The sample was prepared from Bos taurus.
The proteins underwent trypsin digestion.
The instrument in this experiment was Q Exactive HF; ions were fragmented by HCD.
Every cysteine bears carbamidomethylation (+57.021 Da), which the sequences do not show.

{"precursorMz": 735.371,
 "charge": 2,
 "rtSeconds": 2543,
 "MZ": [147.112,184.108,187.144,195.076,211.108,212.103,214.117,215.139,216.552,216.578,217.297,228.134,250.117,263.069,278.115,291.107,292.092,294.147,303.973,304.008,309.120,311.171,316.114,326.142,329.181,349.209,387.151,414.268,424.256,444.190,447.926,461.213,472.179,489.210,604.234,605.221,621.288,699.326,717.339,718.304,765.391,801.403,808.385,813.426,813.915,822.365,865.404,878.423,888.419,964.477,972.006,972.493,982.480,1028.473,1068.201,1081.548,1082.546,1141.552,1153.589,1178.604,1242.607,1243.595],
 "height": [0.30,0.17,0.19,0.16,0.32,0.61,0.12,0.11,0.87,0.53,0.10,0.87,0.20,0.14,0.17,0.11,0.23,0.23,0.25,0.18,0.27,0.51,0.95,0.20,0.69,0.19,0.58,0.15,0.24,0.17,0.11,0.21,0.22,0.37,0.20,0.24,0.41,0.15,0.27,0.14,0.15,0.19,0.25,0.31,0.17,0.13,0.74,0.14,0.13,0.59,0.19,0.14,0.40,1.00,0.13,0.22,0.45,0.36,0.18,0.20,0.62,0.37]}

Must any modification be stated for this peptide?
Yes. To report: oxidation on M12.

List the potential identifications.
VQTIYGGTNEIM[+15.9949]K
Match probability: 0.99

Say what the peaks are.
  147.11 y1
  294.15 y2
  808.39 y7
  865.40 y8
  1028.47 y9
  1141.55 y10
  1242.61 y11
  228.13 b2
  329.18 b3
  801.40 y8-64
  1178.60 y11-64
  211.11 b2-17
  311.17 b3-18
  424.26 b4-18
  278.12 internal YGG

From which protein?
Long-chain specific acyl-CoA dehydrogenase, mitochondrial (ACADL, A0AAA9U0U6), residues 410 to 422.

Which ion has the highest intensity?
Ion y9 is the peak at m/z 1028.473: the last 9 residues (YGGTNEIMK), charge 1+.

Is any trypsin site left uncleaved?
No site was missed.